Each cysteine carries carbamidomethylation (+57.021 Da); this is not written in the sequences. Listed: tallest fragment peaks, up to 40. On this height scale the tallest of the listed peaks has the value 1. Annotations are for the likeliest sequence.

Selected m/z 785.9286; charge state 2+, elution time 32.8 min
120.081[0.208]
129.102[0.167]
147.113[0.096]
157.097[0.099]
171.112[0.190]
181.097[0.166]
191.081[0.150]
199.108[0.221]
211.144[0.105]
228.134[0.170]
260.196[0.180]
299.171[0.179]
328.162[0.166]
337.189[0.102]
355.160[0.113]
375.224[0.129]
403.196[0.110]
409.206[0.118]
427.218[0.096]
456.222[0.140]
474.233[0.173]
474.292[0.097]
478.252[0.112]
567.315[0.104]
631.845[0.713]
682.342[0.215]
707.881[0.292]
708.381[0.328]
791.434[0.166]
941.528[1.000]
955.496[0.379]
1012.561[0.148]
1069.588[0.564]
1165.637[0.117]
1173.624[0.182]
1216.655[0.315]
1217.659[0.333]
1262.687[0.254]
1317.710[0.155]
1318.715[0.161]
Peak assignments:
120.081	imm(F)
129.102	a1+
147.113	y1+
157.097	b1+
171.112	internal PT-CO
181.097	internal PT-H2O
199.108	internal PT
260.196	y2+
337.189	b3-H2O+
355.160	internal PEQ
375.224	y3+
403.196	internal PTFG
474.233	internal PTFGA
474.292	y4+
567.315	internal PEQLV
682.342	internal PEQLVD
707.881	y13++
708.381	y13++ 13C
941.528	y8+
1012.561	y9+
1069.588	y10+
1216.655	y11+
1217.659	y11+ 13C
1317.710	y12+
1318.715	y12+ 13C
Putative peptide: (+43.01)-LPTFGAPEQLVDLK
Est. probability: 99%
PTMs: carbamylation on the N-terminus
Elemental formula: C72H115N17O22
Calculated mass: 1569.8403 Da
Share of listed intensity explained: 65%
Cleavages seen: 10 of 13
From protein: E3 ubiquitin/ISG15 ligase TRIM25 (TRIM25, Q14258)
Protein positions: 403-416
Protein's organism: Homo sapiens
Measured neutral mass: 1569.843 Da

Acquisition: Biological source: Homo sapiens. Sample details: run type: fraction series; strain: HEK293; material: cells; fraction: 03. Protease used: trypsin. The spectra were recorded with HCD fragmentation.